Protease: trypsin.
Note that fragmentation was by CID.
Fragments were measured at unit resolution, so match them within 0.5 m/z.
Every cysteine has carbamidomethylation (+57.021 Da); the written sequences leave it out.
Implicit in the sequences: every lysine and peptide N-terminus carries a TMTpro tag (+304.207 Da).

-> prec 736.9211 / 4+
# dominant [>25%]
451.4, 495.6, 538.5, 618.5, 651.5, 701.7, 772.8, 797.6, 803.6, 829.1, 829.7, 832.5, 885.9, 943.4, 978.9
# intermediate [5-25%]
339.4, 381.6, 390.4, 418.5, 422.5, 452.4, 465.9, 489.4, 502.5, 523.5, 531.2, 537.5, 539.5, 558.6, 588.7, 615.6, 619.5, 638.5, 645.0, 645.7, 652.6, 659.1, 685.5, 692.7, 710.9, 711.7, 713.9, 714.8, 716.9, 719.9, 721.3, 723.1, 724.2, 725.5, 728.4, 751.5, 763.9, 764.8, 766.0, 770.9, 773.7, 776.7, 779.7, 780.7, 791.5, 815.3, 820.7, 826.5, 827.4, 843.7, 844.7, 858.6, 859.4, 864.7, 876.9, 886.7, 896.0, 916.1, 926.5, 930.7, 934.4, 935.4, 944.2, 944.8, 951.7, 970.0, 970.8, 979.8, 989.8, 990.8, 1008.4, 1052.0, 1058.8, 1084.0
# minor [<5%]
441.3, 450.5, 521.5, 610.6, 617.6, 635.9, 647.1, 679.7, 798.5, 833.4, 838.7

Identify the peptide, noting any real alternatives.
1) LAEPQSQGNSQVLLDAPIQLSK (confidence 0.99)

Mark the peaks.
{"b1": 418.5, "y1": 451.4, "y1 iso1": 452.4, "b2": 489.4, "y6²⁺": 495.6, "y7²⁺": 531.2, "y2": 538.5, "y2 iso1": 539.5, "y8²⁺": 588.7, "b3": 618.5, "b3 iso1": 619.5, "y9²⁺": 645.0, "y3": 651.5, "y3 iso1": 652.6, "y10²⁺": 701.7, "b11²⁺": 723.1, "b12²⁺": 772.8, "y4": 779.7, "y4 iso1": 780.7, "y12²⁺": 815.3, "b5-NH3": 826.5, "b5-NH3 iso1": 827.4, "b13²⁺": 829.1, "b5": 843.7, "b5 iso1": 844.7, "y13²⁺": 858.6, "b14²⁺": 885.9, "b6": 930.7, "b15²⁺": 943.4, "y15²⁺": 944.2, "b16²⁺": 978.9, "y6": 989.8, "y6 iso1": 990.8, "y17²⁺": 1052.0, "b7": 1058.8}

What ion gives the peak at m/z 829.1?
The ion b13²⁺ accounts for m/z 829.1: the first 13 residues (LAEPQSQGNSQVL), charge 2+.

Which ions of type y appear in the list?
y1, y2, y3, y4, y6, y7, y8, y9, y10, y12, y13, y15 and y17.

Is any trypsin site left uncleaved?
It has none.